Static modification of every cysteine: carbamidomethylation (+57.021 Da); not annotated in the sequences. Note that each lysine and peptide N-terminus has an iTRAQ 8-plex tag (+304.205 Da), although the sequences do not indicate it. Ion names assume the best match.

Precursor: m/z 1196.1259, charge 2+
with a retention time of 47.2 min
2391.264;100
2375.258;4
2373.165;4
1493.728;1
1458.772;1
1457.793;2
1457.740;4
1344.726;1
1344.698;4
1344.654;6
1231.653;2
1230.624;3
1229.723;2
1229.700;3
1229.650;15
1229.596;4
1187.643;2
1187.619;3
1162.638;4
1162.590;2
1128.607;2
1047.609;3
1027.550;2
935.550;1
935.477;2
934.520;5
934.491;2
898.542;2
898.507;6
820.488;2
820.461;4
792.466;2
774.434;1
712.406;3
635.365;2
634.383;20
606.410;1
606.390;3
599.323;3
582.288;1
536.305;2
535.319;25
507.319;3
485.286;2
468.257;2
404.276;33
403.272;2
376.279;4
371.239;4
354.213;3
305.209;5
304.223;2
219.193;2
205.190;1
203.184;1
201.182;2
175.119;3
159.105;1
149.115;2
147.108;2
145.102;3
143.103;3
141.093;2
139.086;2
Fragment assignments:
- y1, 175.119
- y3, 371.239
- y4, 485.286
- y5, 599.323
- y6, 712.406
- y8, 898.507
- y9, 1027.550
- y10, 1128.607
- y11, 1229.650
- y12, 1344.654
- y13, 1457.740
- b1, 404.276
- b2, 535.319
- b3, 634.383
- b4, 820.461
- b5, 934.520
- b6, 1047.609
- b7, 1162.638
- y3-NH3, 354.213
- y4-NH3, 468.257
- a1, 376.279
- a2, 507.319
- a3, 606.390
- a4, 792.466
- parent-NH3(2+), 1187.619
- parent, 2391.264
- tag ion, 305.209
Ranked matches:
1) VMVWNLDTTESVINNPVR | firm, 99%
Theoretical neutral mass: 2390.2571 Da
Error: -8.3 ppm
Intensity explained: 78%
Backbone bonds with an ion: 15 of 17
Precursor neutral mass: 2390.237 Da
Order not fixed by the main ion series: S11-V12, P16-V17

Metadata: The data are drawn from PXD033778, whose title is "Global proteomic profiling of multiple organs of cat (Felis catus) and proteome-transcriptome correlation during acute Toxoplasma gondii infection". Species sampled: Felis catus. The sample: time: 7 days post-infection. The sample was digested using trypsin. The instrument in this experiment was TripleTOF 5600.